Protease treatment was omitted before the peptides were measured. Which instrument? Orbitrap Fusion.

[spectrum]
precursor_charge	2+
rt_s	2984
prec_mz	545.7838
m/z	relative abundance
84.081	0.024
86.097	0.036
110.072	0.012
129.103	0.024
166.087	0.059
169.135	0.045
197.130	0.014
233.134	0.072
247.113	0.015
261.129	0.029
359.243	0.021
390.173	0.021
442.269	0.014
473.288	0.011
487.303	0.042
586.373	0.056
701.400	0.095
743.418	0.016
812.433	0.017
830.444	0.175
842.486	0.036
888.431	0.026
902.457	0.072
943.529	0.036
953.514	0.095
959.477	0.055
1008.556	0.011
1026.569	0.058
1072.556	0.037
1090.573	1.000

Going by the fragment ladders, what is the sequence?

Converting the precursor at m/z 545.7838 (2+) to neutral mass gives 1089.553 Da.

Starting from water plus a proton (19.018), the y series reads from the C-terminus:
y 359.243: +340.225 = an unread stretch
y 487.303: +128.060 = Q
y 586.373: +99.070 = V
y 701.400: +115.027 = D
y 830.444: +129.044 = E
y 943.529: +113.085 = L/I
Taking the last y ion from MH+ leaves 147.03 = M(+15.99)

Start at 1.007 (a proton) and follow the b series from the N-terminus:
b2 261.129: +260.122 = a gap (could be L/I + M(+15.99), or P + Y, in either order)
b3 390.173: +129.044 = E
b 888.431: +498.258 = an unread stretch
b 959.477: +71.046 = A
Going from the last b ion to the whole peptide (MH+ minus water): 113.07 = L/I

Between the cleavages of b 888.431 and y 359.243, by the precursor mass: 156.11 = R

The assignment is M(ox)LEDVQRAL, and calculation gives its mass as 1089.549 Da. The steps do not tell L from I, so the letters chosen there are not shown by the ladders.

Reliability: 99%
Assigned peaks:
| m/z | ion |
|---|---|
| 1090.573 | p |
| 830.444 | y7 |
| 701.400 | y6 |
| 233.134 | a2 |
| 586.373 | y5 |
| 959.477 | b8 |
| 487.303 | y4 |
| 86.097 | immonium L/I |
| 943.529 | y8 |
| 261.129 | b2 |
| 888.431 | b7 |
| 390.173 | b3 |
| 359.243 | y3 |
| 812.433 | y7-H2O |
| 197.130 | b2-CH4SO |